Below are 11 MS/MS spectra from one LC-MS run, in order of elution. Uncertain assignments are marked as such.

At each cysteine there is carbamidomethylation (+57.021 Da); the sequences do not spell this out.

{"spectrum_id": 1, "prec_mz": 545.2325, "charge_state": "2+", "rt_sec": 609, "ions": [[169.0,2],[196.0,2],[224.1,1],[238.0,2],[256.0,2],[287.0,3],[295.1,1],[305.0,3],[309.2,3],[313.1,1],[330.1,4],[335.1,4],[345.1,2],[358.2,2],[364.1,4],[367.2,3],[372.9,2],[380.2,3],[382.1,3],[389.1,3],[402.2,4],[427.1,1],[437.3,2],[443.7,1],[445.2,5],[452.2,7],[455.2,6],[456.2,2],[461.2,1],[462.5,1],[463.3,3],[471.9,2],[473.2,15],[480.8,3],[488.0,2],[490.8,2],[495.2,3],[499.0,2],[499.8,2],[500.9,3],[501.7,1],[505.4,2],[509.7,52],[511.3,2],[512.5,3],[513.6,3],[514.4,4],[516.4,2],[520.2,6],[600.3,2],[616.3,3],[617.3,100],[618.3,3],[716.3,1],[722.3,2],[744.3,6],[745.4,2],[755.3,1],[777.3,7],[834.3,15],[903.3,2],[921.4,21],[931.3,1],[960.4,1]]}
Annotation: 309.2 y5 2+ | 335.1 y2 | 389.1 y6 2+ | 455.2 b5-H2O | 456.2 b5-H2O iso1 | 463.3 y3 | 473.2 b5 | 509.7 y9 2+ | 520.2 y4 | 617.3 y5 | 618.3 y5 iso1 | 777.3 y6 | 834.3 y7 | 903.3 y8-H2O | 921.4 y8
What it could be:
- APSGCPGQCR: 0.99

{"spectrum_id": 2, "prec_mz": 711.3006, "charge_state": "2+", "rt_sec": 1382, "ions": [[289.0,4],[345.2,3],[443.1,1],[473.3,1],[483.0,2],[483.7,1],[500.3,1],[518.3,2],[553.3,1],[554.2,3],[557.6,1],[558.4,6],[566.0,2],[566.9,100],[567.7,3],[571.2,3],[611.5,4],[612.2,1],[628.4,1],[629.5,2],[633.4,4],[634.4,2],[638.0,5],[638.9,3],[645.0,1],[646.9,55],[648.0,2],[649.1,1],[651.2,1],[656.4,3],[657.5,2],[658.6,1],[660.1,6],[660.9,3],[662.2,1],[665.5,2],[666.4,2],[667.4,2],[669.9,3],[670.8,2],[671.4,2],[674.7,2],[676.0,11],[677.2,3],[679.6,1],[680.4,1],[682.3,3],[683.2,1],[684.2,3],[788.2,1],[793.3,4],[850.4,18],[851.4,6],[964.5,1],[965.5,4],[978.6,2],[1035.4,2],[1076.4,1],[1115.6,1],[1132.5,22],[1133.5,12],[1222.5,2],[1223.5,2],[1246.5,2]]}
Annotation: 289.0 b3 | 345.2 y3 | 554.2 b6-NH3 | 566.9 y10 2+ | 571.2 b6 | 633.4 y5 | 634.4 y5 iso1 | 646.9 y11 2+ | 682.3 y12 2+ | 793.3 y6 | 850.4 y7 | 851.4 y7 iso1 | 978.6 y8 | 1035.4 y9 | 1132.5 y10
What it could be:
- GACPGQGCCQGLR via the M+1 peak: 0.99

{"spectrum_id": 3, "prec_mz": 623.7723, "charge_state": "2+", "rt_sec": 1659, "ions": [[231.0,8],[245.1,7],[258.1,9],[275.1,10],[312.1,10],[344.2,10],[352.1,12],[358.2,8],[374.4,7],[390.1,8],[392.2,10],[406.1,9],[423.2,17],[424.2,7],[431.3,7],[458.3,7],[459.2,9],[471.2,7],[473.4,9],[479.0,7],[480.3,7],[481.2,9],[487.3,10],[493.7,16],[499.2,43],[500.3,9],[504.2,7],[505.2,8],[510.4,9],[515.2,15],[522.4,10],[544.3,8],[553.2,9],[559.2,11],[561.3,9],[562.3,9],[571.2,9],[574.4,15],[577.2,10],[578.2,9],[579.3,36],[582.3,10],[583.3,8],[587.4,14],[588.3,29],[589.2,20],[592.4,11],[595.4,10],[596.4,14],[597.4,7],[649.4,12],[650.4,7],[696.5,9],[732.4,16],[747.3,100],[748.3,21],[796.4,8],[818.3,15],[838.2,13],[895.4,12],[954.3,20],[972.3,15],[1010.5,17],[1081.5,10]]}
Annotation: 258.1 y2-NH3 | 275.1 y2 | 352.1 b3 | 390.1 y3 | 505.2 y4 | 515.2 b4 | 732.4 y6 | 895.4 y7 | 954.3 b8-H2O | 972.3 b8 | 1010.5 y8 | 1081.5 y9
What it could be:
- [Formyl]-HADYLNDDQK: 0.90

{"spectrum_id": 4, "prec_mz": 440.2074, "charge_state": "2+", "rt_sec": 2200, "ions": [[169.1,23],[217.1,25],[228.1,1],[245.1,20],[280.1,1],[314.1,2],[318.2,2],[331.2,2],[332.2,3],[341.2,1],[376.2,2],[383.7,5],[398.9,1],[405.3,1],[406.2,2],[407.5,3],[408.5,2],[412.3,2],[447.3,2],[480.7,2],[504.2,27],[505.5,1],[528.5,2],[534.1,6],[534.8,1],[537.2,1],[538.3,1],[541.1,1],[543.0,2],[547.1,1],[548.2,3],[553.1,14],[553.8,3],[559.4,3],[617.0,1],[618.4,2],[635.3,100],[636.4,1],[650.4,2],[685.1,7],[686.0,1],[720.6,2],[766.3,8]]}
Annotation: 217.1 a2 | 245.1 b2 | 332.2 y3 | 376.2 b3 | 383.7 y7 2+ | 504.2 y5 | 548.2 b5 | 618.4 y6-NH3 | 635.3 y6 | 636.4 y6 iso1 | 766.3 y7
What it could be:
- LMMGDQGK: 0.99

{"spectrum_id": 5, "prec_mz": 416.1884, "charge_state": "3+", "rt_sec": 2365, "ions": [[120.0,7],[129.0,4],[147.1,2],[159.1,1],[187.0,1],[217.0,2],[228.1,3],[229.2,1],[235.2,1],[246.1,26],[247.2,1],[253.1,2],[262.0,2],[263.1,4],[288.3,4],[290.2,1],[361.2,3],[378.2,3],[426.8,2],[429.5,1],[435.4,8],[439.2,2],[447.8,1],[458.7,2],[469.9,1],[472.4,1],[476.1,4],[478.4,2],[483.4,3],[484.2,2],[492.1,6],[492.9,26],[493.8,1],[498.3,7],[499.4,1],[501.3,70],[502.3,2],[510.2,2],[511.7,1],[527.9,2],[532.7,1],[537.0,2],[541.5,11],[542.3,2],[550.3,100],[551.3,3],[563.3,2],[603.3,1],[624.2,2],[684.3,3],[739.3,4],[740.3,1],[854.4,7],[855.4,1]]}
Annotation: 129.0 y1-H2O | 228.1 y2-H2O | 246.1 y2 | 263.1 b2 | 361.2 y3 | 492.9 y8 2+ | 498.3 y4 | 499.4 y4 iso1 | 501.3 b8 2+ | 541.5 y9-H2O 2+ or b9-H2O 2+ | 550.3 y9 2+ | 684.3 y5
What it could be:
- FN[Deamidated]DNAWHDVK: 0.85
- FNDN[Deamidated]AWHDVK: 0.15
Same sequence; the site is what is uncertain.

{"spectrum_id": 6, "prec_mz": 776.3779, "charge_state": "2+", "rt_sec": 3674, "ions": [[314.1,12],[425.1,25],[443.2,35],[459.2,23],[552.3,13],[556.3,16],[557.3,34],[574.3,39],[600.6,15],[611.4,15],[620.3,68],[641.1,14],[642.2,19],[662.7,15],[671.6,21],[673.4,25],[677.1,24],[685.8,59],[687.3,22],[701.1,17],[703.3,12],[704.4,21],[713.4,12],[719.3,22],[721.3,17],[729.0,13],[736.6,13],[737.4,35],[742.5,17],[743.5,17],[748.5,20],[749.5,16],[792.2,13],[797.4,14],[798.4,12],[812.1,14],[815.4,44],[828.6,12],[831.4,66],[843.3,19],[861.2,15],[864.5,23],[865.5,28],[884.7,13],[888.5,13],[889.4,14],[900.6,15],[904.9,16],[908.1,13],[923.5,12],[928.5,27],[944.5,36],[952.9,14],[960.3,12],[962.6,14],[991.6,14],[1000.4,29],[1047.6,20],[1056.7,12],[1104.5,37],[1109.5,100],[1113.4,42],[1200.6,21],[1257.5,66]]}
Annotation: 425.1 b4-H2O | 443.2 b4 | 552.3 y5 | 687.3 b6 | 737.4 y7 | 797.4 b7-H2O | 815.4 b7 | 865.5 y8 | 1000.4 b9 | 1109.5 y10 | 1113.4 b10 | 1200.6 b11 | 1257.5 b12
What it could be:
- EQGQPFQGQLSGLY: 0.99

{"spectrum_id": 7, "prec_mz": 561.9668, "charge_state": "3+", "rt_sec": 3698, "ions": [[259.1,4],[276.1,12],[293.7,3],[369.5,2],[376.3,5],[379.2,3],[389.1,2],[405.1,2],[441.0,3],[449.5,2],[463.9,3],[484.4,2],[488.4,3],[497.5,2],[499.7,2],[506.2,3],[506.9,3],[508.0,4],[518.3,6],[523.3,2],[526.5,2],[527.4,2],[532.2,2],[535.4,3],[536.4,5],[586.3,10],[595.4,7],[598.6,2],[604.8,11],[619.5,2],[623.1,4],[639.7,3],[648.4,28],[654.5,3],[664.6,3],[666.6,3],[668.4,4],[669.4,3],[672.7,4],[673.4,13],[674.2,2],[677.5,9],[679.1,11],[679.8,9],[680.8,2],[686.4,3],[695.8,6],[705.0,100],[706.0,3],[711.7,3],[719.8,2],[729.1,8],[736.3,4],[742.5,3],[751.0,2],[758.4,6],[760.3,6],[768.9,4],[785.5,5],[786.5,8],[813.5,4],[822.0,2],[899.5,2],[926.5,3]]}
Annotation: 276.1 b2 | 376.3 y4 | 586.3 y6 | 604.8 y12 2+ | 648.4 b6 or y13 2+ | 673.4 y7 | 674.2 y7 iso1 | 705.0 y14 2+ | 768.9 y15 2+ | 785.5 b7 | 786.5 y8 | 899.5 y9
What it could be:
- FQLSN[Deamidated]GHLLSPLGSGR: 0.80

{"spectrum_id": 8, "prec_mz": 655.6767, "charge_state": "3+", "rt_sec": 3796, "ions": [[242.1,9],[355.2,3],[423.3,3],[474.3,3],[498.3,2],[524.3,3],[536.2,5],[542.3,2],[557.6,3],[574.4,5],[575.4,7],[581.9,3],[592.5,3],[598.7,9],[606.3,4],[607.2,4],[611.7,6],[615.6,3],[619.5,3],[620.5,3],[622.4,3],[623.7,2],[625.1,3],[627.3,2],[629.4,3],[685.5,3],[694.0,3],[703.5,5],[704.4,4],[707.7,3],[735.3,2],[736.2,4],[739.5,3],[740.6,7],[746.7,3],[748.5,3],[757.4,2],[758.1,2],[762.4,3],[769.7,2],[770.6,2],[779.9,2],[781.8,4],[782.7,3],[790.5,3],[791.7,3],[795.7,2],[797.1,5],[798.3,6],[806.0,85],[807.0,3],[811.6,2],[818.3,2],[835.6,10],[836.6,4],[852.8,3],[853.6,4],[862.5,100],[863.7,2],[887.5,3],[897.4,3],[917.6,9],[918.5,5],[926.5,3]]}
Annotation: 242.1 b2 | 355.2 b3 | 474.3 y4 | 806.0 y14 2+ | 862.5 y15 2+ | 917.6 y16-H2O 2+
What it could be:
- IQLPVVMHT[Formyl]EAEDVSLR: 0.65
- IQLPVVMHTEAEDVS[Formyl]LR: 0.15
Same sequence; the site is what is uncertain.

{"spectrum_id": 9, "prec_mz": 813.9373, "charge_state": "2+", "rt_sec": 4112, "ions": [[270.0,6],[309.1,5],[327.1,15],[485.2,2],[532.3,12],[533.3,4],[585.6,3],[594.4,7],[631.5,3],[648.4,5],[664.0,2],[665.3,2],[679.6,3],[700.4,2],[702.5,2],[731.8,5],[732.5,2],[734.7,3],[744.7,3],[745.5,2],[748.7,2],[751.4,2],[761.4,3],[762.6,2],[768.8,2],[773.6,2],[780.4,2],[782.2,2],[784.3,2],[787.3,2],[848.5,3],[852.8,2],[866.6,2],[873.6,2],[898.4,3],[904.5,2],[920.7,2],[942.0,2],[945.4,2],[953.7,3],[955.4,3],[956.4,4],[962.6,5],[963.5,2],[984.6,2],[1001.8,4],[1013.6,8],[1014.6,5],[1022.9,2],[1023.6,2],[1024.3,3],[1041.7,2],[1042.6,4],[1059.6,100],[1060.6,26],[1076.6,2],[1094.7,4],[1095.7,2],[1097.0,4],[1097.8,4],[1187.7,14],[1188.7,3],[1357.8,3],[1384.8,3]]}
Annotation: 270.0 b2 | 309.1 b3-H2O | 327.1 b3 | 485.2 y3 | 594.4 y9 2+ | 648.4 y4 | 679.6 y11 2+ | 866.6 b8 | 1042.6 y8-NH3 | 1059.6 y8 | 1060.6 y8 iso1 | 1187.7 y9 | 1188.7 y9 iso1 | 1357.8 y11
What it could be:
- [Formyl]-LQGLKPNSLYYFR: 0.90

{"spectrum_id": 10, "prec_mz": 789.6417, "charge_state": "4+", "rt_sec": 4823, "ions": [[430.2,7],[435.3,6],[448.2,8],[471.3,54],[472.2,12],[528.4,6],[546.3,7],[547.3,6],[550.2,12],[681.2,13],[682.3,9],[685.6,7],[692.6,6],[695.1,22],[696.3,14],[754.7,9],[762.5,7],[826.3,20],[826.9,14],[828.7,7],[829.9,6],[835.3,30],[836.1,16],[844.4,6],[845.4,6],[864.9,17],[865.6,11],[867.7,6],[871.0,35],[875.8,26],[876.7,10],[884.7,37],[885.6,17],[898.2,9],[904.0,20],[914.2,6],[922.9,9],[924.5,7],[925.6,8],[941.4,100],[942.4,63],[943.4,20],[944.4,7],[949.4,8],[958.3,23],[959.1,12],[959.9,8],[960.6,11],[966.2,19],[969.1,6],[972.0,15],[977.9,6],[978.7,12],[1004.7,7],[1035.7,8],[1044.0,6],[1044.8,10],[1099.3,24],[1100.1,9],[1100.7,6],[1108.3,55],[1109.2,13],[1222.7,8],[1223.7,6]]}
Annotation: 435.3 y3 | 471.3 y7 2+ | 528.4 b5-H2O | 546.3 b5 | 550.2 y4 | 681.2 y5 | 844.4 y6 | 845.4 b8 | 871.0 y23 3+ | 884.7 b17 2+ | 904.0 y24 3+ | 941.4 y7 | 942.4 y7 iso1 | 1044.0 b20 2+ | 1108.3 b21 2+
What it could be:
- FISVVPSN[Deamidated]FIGHLSGLVFNGQPYMDQCK: 0.35
- FISVVPSNFIGHLSGLVFN[Deamidated]GQPYMDQCK: 0.20
Same sequence; the site is what is uncertain.

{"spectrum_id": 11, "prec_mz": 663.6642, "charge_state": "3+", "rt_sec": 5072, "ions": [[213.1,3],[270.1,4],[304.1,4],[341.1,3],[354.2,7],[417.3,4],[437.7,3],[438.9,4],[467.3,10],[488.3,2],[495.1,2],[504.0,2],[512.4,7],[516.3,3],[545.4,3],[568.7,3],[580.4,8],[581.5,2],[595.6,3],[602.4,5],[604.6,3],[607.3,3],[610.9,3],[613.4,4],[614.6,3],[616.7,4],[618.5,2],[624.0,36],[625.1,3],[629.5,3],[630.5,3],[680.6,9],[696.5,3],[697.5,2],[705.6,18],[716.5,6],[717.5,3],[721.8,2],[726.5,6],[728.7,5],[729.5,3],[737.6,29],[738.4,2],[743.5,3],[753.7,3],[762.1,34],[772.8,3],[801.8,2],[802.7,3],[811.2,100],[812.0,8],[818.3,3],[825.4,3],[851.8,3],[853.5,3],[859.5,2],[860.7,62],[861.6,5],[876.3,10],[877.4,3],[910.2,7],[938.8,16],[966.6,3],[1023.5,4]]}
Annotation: 304.1 y2 | 354.2 b3 | 417.3 y3 | 467.3 b4 | 512.4 y8 2+ | 545.4 y4 | 580.4 b5 | 581.5 b5 iso1 | 602.4 y5 | 705.6 y12 2+ | 716.5 y6 | 717.5 y6 iso1 | 762.1 y13 2+ | 853.5 b8 | 876.3 y15 2+ or y7 | 966.6 b9 | 1023.5 y8
What it could be:
- [Formyl]-LPDLISDALFCNGQIER: 0.80

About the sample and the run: Species in the dataset: Mus musculus and Rattus norvegicus. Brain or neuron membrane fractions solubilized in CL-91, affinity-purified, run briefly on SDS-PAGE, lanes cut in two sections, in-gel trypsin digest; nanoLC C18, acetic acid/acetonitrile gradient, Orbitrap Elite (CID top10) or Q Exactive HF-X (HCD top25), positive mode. Sample details: material: brain membrane fraction; treatment: affinity purification with anti-NRX1-3; method: Orbitrap Elite, CID top10. enzyme=trypsin. The fragments were produced by CID. MS2 resolution: low (0.5 m/z tolerance).